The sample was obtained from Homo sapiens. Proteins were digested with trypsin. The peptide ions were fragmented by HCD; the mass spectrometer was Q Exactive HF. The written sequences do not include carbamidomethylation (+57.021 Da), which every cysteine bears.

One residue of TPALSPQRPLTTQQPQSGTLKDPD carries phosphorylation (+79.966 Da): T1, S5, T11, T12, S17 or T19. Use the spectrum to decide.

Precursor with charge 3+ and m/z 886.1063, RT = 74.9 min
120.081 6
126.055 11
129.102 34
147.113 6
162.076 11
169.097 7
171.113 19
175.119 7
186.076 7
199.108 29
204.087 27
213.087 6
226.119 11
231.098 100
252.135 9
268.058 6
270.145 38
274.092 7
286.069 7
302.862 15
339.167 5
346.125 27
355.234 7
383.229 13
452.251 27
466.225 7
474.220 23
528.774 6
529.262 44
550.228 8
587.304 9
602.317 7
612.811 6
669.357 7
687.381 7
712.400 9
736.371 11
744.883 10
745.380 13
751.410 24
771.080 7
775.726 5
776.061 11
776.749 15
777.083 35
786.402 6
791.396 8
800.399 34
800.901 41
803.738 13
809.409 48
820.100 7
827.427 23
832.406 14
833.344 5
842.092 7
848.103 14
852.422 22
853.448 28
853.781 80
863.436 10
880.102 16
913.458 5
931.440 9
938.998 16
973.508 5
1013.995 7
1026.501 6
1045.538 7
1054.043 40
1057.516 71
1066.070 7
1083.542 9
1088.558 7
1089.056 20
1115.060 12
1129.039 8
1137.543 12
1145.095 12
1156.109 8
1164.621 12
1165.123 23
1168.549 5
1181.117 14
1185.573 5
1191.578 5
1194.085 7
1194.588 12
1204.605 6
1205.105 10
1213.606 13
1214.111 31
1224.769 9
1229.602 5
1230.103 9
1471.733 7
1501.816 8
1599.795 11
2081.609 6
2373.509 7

The residue carrying it is S5: TPALS(+79.97)PQRPLTTQQPQSGTLKDPD. Localization to S5 is in line with b2 at 199.108, b3 at 270.145 and b4 at 383.229; localization to T1 is not. S5 fits y16++ at 863.436, b8 at 931.440 and y19++ at 1054.043; the alternative, T11, fails to. It is S5, and not T12, that fits y16++ at 863.436, b8 at 931.440 and y19++ at 1054.043.

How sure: 99%
Peak annotations: y2 = 231.098, y3 = 346.125, y4 = 474.220, y5 = 587.304, y7 = 745.380, y8 = 832.406, y10 = 1057.516, y10++ = 529.262, y11 = 1185.573, y16++ = 863.436, y19++ = 1054.043, y20++ = 1137.543, y21++ = 1194.085, y22++ = 1229.602, y23+++ = 852.422, b2 = 199.108, b3 = 270.145, b4 = 383.229, b5 = 550.228, b8 = 931.440, b8++ = 466.225, b13 = 1471.733, b13++ = 736.371, b14 = 1599.795, b14++ = 800.399, b22++ = 1213.606, y2-H2O = 213.087, y11-NH3 = 1168.549, y19-NH3++ = 1045.538, y20-H3PO4++ = 1088.558, y20-NH3++ = 1129.039, y21-H3PO4++ = 1145.095, b3-H2O = 252.135, b5-H3PO4 = 452.251, b11-H2O++ = 612.811, b13-H3PO4++ = 687.381, b14-H3PO4 = 1501.816, b14-H3PO4++ = 751.410, b14-H2O++ = 791.396, b19-H2O++ = 1026.501, b20-NH3++ = 1083.542, b22-H3PO4++ = 1164.621, b22-H2O++ = 1204.605, b22-NH3++ = 1205.105, a2 = 171.113, a4 = 355.234, prec-H3PO4+++ = 853.448, prec-H2O+++ = 880.102, int. PA = 169.097, int. PQ = 226.119, int. PLTTQQ = 669.357, b14++ 13C = 800.901, prec-H3PO4+++ 13C = 853.781, b22-H3PO4++ 13C = 1165.123, y21++ 13C = 1194.588, b22++ 13C = 1214.111, y22++ 13C = 1230.103